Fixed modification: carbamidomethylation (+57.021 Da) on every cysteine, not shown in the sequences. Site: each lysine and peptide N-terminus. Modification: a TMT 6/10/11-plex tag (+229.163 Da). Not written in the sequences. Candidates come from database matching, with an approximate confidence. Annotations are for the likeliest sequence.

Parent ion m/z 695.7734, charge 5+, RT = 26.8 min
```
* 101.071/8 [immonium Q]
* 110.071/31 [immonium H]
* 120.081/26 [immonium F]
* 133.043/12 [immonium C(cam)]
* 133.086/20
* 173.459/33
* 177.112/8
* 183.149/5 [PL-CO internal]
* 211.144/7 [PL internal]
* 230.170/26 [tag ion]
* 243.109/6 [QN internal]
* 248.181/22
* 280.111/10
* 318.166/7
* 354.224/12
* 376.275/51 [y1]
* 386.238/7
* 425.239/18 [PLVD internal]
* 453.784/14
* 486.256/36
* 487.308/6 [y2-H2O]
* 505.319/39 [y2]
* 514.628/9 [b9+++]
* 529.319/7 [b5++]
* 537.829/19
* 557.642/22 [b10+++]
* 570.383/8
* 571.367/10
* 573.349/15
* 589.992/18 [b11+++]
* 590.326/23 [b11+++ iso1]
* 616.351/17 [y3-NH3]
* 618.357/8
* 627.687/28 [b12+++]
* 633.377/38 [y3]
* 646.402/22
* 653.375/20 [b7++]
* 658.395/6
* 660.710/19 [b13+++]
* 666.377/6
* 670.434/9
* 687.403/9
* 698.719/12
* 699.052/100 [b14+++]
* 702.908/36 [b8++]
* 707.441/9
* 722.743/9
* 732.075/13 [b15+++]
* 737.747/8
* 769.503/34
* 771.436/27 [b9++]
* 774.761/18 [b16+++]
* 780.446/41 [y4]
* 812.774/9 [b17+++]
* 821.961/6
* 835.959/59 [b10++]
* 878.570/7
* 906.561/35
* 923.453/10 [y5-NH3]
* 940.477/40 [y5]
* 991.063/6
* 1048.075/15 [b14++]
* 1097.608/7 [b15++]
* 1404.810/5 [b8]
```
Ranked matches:
- CKPVNTFVHEPLVDVQNVCFQEK 99%
Mods: only the fixed ones
Chemical formula: C147[13C]12H251N36[15N]3O43S2
Theoretical neutral mass: 3473.8408 Da
Mass error: -2.9 ppm
Taxon: Homo sapiens
Neutral mass: 3473.831 Da
Residues the ladder does not order: C1-N5, T6-F7

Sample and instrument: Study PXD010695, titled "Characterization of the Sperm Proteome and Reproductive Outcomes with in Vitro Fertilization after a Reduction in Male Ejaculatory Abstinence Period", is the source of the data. Biological source: Homo sapiens. Recorded for this sample: material: sperm from semen; clinical group: normal. Digestion enzyme: trypsin. Fragmentation was carried out by HCD, with Orbitrap Fusion as the instrument.